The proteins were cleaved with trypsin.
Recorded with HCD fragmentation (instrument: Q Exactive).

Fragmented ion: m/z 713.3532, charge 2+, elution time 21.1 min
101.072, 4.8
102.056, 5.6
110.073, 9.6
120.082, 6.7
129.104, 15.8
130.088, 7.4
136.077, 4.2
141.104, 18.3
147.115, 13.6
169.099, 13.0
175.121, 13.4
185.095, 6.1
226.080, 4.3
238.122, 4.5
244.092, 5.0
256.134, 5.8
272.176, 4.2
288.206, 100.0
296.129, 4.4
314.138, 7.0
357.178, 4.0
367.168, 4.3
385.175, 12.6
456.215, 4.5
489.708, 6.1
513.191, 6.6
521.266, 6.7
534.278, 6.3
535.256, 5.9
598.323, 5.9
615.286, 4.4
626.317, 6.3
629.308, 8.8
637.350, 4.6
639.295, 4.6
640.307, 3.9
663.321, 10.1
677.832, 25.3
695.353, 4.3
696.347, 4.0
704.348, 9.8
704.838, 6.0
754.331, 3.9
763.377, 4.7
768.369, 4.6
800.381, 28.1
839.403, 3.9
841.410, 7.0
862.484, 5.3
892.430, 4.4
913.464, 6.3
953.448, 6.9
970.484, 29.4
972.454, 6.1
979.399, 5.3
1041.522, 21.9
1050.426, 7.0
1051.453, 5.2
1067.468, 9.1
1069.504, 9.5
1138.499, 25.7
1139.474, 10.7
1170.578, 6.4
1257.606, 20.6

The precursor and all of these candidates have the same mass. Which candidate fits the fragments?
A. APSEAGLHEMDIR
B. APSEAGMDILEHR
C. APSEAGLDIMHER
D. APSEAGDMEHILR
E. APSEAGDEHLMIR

Candidate A. Matching the b and y ions to the spectrum gives 21 for A, 13 for B, 15 for C, 15 for D and 15 for E.

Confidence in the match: 99%
Assignments: immonium E at 102.056 | immonium H at 110.073 | a2 at 141.104 | b2 at 169.099 | y1 at 175.121 | internal PS at 185.095 | b3-H2O at 238.122 | b3 at 256.134 | y2 at 288.206 | internal PSE-H2O at 296.129 | internal PSE at 314.138 | a4 at 357.178 | b4-H2O at 367.168 | b4 at 385.175 | b5 at 456.215 | y9^2+ at 521.266 | y4 at 534.278 | a7 at 598.323 | b7 at 626.317 | y11^2+ at 629.308 | y5 at 663.321 | y12^2+ at 677.832 | precursor-H2O^2+ at 704.348 | precursor-NH3^2+ at 704.838 | b8 at 763.377 | y6 at 800.381 | b9 at 892.430 | y7 at 913.464 | y8-NH3 at 953.448 | y8 at 970.484 | y9 at 1041.522 | b11 at 1138.499 | y10 at 1170.578 | y11 at 1257.606